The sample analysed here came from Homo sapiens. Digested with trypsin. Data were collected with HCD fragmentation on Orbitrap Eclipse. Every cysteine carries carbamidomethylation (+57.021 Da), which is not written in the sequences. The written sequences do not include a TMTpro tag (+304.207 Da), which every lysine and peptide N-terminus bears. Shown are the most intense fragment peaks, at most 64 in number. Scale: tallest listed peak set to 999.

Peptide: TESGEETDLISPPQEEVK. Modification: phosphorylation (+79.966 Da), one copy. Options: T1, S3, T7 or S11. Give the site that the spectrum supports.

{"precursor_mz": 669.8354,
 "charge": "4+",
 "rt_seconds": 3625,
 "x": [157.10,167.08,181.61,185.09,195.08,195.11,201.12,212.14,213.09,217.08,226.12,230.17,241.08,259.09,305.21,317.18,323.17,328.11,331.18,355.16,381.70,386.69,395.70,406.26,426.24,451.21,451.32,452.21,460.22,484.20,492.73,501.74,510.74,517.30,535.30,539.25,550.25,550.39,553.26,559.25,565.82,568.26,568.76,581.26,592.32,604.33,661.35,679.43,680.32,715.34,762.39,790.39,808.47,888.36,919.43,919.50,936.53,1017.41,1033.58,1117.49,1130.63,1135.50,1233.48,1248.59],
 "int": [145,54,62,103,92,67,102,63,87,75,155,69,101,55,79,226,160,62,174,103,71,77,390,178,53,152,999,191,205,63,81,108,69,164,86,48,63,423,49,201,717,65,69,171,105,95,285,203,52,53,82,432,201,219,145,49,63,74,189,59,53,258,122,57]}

Checked against b1 at 406.26 and b2 at 535.30: S3 fits, no fit for T1. Ion(s) b5 at 888.36 and b6 at 1017.41: match for S3, no match for T7. b5 at 888.36, b6 at 1017.41 and b8 at 1233.48 can be matched with the modification on S3, but not with it on S11. The residue carrying it is S3: TES[+79.9663]GEETDLISPPQEEVK.

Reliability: almost certain, 99%
What each peak is:
m/z 451.32: y1
m/z 550.39: y2
m/z 679.43: y3
m/z 808.47: y4
m/z 936.53: y5
m/z 1033.58: y6
m/z 517.30: y6^2
m/z 1130.63: y7
m/z 565.82: y7^2
m/z 406.26: b1
m/z 535.30: b2
m/z 888.36: b5
m/z 1017.41: b6
m/z 1233.48: b8
m/z 919.50: y5-17
m/z 604.33: b3-98
m/z 661.35: b4-98
m/z 790.39: b5-98
m/z 919.43: b6-98
m/z 1135.50: b8-98
m/z 1248.59: b9-98
m/z 157.10: int. SP-28
m/z 167.08: int. SP-18
m/z 185.09: int. SP
m/z 195.11: int. PP
m/z 201.12: int. IS
m/z 217.08: int. TD
m/z 226.12: int. PQ
m/z 241.08: int. EE-18
m/z 259.09: int. EE
m/z 323.17: int. PPQ
m/z 355.16: int. PQE
m/z 452.21: int. PPQE
m/z 484.20: int. PQEE
m/z 581.26: int. PPQEE
m/z 680.32: int. PPQEEV
m/z 305.21: tag ion